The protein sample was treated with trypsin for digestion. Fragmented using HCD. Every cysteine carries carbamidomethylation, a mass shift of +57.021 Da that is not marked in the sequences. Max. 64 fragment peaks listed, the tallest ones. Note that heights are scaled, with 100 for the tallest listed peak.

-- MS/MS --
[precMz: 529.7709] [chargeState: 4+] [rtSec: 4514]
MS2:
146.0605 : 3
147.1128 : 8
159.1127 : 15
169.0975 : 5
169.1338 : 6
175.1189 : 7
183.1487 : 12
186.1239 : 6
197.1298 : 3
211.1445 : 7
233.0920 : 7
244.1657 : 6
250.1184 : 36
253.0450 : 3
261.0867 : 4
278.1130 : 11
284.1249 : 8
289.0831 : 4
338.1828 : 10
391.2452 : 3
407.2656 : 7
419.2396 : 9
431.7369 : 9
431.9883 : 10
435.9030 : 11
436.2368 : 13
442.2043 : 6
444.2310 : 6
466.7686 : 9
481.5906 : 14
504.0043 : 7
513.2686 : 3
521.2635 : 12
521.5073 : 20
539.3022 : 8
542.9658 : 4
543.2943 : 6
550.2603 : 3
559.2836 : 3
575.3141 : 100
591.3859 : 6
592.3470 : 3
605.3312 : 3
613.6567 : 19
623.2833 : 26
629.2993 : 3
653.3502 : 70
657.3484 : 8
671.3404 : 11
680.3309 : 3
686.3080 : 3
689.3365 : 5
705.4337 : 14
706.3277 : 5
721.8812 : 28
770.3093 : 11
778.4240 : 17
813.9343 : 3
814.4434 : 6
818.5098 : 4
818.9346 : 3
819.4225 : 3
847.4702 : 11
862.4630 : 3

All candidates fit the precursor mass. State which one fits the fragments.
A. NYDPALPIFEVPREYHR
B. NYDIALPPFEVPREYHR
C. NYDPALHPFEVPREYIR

Option C.

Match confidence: firm
Assignments: 169.0975 (PA internal); 169.1338 (VP-CO internal); 175.1189 (y1+); 197.1298 (VP internal); 250.1184 (a2+); 261.0867 (b2-NH3+); 278.1130 (b2+); 284.1249 (DPA internal); 419.2396 (PALH internal); 431.7369 (y14++++); 431.9883 (y14++++ isotope); 435.9030 (y10+++); 436.2368 (y10+++ isotope); 466.7686 (y7++); 481.5906 (y11+++); 542.9658 (y13+++); 575.3141 (y14+++); 613.6567 (y15+++); 653.3502 (y10++); 721.8812 (y11++); 778.4240 (y12++); 813.9343 (y13++); 862.4630 (y14++)